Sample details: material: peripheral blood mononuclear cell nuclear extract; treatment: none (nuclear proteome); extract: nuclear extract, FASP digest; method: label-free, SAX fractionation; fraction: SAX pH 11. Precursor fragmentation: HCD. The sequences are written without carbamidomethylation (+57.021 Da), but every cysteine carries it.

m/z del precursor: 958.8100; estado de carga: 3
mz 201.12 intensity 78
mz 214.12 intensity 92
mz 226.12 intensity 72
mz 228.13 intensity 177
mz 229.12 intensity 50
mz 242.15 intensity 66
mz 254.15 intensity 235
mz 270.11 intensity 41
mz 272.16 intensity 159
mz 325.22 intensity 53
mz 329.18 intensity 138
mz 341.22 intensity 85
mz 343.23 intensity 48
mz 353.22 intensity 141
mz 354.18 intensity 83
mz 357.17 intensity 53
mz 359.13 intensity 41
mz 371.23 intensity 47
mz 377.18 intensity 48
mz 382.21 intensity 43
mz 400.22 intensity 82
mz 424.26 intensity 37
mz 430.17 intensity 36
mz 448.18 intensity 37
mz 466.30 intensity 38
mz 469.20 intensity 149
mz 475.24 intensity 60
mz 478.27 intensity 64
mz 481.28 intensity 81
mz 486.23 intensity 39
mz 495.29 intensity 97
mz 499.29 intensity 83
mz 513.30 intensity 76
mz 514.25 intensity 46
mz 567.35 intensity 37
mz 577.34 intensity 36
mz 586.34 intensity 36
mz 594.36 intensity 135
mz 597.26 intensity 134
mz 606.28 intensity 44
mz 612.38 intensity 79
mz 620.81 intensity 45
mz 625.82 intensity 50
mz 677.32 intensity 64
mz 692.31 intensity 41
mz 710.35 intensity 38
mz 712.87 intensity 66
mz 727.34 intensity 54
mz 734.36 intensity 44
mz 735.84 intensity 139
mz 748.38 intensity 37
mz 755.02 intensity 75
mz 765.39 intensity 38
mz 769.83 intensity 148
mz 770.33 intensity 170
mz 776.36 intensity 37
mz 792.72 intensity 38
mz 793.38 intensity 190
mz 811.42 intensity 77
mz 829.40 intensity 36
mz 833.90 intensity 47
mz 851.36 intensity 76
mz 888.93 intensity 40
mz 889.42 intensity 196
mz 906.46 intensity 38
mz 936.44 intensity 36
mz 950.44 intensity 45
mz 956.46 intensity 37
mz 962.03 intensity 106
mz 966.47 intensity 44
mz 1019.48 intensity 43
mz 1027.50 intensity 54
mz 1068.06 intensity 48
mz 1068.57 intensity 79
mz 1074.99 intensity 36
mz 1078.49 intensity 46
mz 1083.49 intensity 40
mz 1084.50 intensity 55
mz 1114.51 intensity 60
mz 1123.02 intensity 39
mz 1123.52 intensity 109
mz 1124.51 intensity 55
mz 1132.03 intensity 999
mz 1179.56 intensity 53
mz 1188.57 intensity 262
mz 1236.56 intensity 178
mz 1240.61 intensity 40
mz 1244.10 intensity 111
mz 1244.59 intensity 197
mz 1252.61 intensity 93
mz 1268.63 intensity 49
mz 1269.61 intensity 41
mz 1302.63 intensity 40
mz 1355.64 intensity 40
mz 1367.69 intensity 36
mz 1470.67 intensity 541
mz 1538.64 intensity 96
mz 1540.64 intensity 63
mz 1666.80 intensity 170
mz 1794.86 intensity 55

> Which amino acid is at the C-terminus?
R, arginine.

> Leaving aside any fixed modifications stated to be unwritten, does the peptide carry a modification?
Nope.

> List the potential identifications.
VATVQLPQQDQPVPHGTQCLAMGWGR
Probability correct: 99%

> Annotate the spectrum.
* 201.12 = int TV
* 226.12 = int PQ
* 228.13 = int VQ
* 242.15 = int QL
* 254.15 = b3-H2O
* 272.16 = b3
* 329.18 = int TVQ
* 341.22 = int VQL
* 343.23 = a4
* 353.22 = b4-H2O
* 354.18 = int PQQ
* 371.23 = b4
* 400.22 = int ATVQ
* 469.20 = int PQQD
* 475.24 = y4
* 481.28 = b5-H2O
* 499.29 = b5
* 594.36 = b6-H2O
* 597.26 = int PQQDQ
* 606.28 = y5
* 612.38 = b6
* 677.32 = y6
* 727.34 = y13-NH3++
* 735.84 = y13++
* 776.36 = y14-H2O++
* 811.42 = b15-NH3++
* 833.90 = y15++
* 888.93 = y16-H2O++
* 889.42 = y16-NH3++
* 950.44 = y8
* 1019.48 = y18++
* 1074.99 = y19-NH3++
* 1078.49 = y9
* 1083.49 = y19++
* 1123.02 = y20-H2O++
* 1123.52 = y20-NH3++
* 1132.03 = y20++
* 1179.56 = y10
* 1188.57 = y21++
* 1236.56 = y11
* 1244.10 = y22-NH3++
* 1244.59 = y22-NH3++ iso1
* 1252.61 = y22++
* 1355.64 = y12-H2O
* 1470.67 = y13
* 1666.80 = y15
* 1794.86 = y16

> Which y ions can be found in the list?
y4, y5, y6, y8, y9, y10, y11, y13, y15, y16, y18, y19, y20, y21 and y22.